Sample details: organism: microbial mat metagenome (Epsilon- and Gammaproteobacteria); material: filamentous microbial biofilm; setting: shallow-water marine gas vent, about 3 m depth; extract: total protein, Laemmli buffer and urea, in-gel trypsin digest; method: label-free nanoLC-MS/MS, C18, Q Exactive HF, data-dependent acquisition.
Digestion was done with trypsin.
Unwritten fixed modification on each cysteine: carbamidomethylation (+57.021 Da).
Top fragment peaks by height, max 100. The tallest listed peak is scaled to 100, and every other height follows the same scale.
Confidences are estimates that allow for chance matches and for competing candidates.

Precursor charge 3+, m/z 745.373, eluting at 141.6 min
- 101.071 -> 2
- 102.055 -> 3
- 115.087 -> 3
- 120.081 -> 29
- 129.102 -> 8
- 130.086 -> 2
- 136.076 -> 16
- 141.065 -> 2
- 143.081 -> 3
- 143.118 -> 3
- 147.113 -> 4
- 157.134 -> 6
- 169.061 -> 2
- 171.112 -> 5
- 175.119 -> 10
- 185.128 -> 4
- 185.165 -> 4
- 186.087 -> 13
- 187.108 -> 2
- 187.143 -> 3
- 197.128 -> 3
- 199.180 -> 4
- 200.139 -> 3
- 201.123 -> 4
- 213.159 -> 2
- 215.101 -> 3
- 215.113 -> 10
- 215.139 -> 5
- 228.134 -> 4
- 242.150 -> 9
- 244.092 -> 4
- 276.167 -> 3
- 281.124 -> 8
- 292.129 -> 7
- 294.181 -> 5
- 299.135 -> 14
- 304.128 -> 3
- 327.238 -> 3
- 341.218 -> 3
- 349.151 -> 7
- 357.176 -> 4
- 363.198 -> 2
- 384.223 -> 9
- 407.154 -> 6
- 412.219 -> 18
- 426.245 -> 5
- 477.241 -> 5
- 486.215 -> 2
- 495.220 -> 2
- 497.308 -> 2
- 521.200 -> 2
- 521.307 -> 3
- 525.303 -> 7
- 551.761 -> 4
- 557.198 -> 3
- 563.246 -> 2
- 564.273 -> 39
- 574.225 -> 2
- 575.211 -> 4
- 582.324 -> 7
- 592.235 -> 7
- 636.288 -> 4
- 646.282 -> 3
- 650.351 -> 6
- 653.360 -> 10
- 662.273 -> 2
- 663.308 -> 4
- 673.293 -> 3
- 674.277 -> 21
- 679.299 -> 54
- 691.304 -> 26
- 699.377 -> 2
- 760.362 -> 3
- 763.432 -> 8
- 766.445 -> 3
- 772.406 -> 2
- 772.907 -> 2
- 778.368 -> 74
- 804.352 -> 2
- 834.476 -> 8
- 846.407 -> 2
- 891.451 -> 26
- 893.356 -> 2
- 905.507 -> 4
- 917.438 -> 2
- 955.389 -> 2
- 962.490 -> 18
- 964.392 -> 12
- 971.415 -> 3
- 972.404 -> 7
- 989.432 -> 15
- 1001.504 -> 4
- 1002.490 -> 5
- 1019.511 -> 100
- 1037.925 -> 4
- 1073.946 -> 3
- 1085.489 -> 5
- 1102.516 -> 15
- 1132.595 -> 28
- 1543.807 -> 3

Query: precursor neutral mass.
2233.097 Da; that is (m/z − 1.00728) times 3.

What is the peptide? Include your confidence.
{"ANYQDVPSNIIGAIVDSNSTR": "99%"}

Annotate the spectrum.
  1019.511 y10
  778.368 y7
  679.299 y6
  564.273 y5
  1132.595 y11
  891.451 y8
  691.304 b6
  674.277 b6-NH3
  412.219 internal-PSNI
  962.490 y9
  136.076 imm. Y
  989.432 b9
  1102.516 b10
  299.135 internal-PSN
  186.087 b2
  175.119 y1
  242.150 internal-IGA
  281.124 internal-PSN-H2O
  592.235 b5
  582.324 internal-PSNIIG
  972.404 b9-NH3
  292.129 internal-YQ
  349.151 b3
  525.303 internal-PSNII
  407.154 internal-YQD
  157.134 internal-AI-CO
  1085.489 b10-NH3
  477.241 y4
  1002.490 y10-NH3
  171.112 internal-IG
  663.308 a6
  185.165 internal-IV-CO
  575.211 b5-NH3
  185.128 internal-AI
  1001.504 y10-H2O
  244.092 internal-QD
  228.134 internal-NI
  673.293 b6-H2O
  1543.807 y15
  200.139 internal-NI-CO
  760.362 y7-H2O
  341.218 internal-NII
  197.128 internal-VP
  971.415 b9-H2O
  215.101 internal-DV
  276.167 y2
  143.118 internal-IG-CO
  101.071 imm. Q
  363.198 y3
  187.108 internal-DV-CO
  662.273 y6-NH3
  213.159 internal-IV
  574.225 b5-H2O
  169.061 b2-NH3
  772.907 y15 2+ 13C
  772.406 y15 2+
  521.200 internal-NYQD

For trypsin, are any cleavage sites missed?
No site was missed.